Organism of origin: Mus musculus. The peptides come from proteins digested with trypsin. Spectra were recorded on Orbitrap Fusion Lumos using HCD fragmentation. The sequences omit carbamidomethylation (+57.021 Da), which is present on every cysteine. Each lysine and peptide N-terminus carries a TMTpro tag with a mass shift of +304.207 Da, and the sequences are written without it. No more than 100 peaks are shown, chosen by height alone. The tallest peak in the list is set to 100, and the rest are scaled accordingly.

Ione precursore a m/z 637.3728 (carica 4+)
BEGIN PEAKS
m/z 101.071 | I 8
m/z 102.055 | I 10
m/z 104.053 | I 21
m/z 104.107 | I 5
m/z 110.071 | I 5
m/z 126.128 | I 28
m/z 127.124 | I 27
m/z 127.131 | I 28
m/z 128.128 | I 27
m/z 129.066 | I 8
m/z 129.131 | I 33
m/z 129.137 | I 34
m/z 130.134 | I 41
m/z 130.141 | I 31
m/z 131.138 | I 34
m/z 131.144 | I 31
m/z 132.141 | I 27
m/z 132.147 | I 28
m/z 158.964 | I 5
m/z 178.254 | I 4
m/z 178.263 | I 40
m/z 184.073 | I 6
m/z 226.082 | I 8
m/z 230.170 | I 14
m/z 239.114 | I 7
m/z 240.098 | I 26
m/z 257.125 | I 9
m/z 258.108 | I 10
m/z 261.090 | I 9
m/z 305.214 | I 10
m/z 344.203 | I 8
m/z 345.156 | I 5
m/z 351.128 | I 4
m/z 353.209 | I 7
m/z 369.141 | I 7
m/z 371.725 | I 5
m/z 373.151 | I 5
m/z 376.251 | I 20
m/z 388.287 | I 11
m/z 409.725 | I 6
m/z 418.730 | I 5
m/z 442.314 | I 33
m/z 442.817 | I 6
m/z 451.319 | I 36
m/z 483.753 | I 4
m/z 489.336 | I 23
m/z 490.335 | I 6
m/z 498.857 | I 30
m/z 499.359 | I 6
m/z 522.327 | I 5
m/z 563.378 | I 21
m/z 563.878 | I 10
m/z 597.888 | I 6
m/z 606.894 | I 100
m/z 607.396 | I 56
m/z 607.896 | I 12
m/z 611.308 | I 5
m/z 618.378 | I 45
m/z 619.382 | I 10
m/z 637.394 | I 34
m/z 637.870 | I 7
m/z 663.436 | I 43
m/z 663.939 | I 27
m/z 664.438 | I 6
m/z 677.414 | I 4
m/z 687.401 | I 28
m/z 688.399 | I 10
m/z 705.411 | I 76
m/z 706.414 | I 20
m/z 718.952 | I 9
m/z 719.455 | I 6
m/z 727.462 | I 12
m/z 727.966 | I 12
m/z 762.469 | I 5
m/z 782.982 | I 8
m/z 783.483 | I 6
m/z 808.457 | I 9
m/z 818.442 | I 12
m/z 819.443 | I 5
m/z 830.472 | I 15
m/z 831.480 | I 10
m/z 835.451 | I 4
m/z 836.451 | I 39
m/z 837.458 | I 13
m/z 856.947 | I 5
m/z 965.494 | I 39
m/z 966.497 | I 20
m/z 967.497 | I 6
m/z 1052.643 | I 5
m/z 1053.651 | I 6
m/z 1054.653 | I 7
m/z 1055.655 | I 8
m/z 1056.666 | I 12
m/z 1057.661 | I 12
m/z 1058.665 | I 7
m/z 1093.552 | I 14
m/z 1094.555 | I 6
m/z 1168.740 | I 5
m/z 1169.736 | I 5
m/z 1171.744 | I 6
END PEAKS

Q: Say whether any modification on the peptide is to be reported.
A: Negative.

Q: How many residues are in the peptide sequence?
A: The peptide is 14 residues long.

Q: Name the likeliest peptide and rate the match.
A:
  AIESMEQQLSELKK (high)

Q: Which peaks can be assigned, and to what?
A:
- 101.071: immonium Q
- 102.055: immonium E
- 104.053: immonium M
- 126.128: tag reporter
- 127.124: tag reporter
- 127.131: tag reporter
- 128.128: tag reporter
- 129.131: tag reporter
- 129.137: tag reporter
- 130.134: tag reporter
- 130.141: tag reporter
- 131.138: tag reporter
- 131.144: tag reporter
- 132.141: tag reporter
- 132.147: tag reporter
- 240.098: int EQ-H2O
- 257.125: int QQ
- 258.108: int EQ
- 261.090: int ME
- 305.214: tag ion
- 376.251: b1
- 442.314: y2 2+
- 442.817: y2 2+ M+1
- 451.319: y1
- 489.336: b2
- 490.335: b2 M+1
- 498.857: y3 2+
- 499.359: y3 2+ M+1
- 563.378: y4 2+
- 563.878: y4 2+ M+1
- 597.888: y5-H2O 2+
- 606.894: y5 2+
- 607.396: y5 2+ M+1
- 607.896: y5 2+ M+2
- 618.378: b3
- 619.382: b3 M+1
- 663.436: y6 2+
- 663.939: y6 2+ M+1
- 664.438: y6 2+ M+2
- 677.414: a4
- 687.401: b4-H2O
- 688.399: b4-H2O M+1
- 705.411: b4
- 706.414: b4 M+1
- 718.952: y7-NH3 2+
- 719.455: y7-NH3 2+ M+1
- 727.462: y7 2+
- 727.966: y7 2+ M+1
- 762.469: int SELK
- 782.982: y8-NH3 2+
- 783.483: y8-NH3 2+ M+1
- 808.457: a5
- 818.442: b5-H2O
- 819.443: b5-H2O M+1
- 836.451: b5
- 837.458: b5 M+1
- 965.494: b6
- 966.497: b6 M+1
- 967.497: b6 M+2
- 1093.552: b7
- 1094.555: b7 M+1

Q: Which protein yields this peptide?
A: Nucleoprotein TPR (Tpr, F6ZDS4), residues 1099 to 1112.

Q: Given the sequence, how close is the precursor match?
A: Since the calculated m/z is 637.3725, the error works out to +0.5 ppm.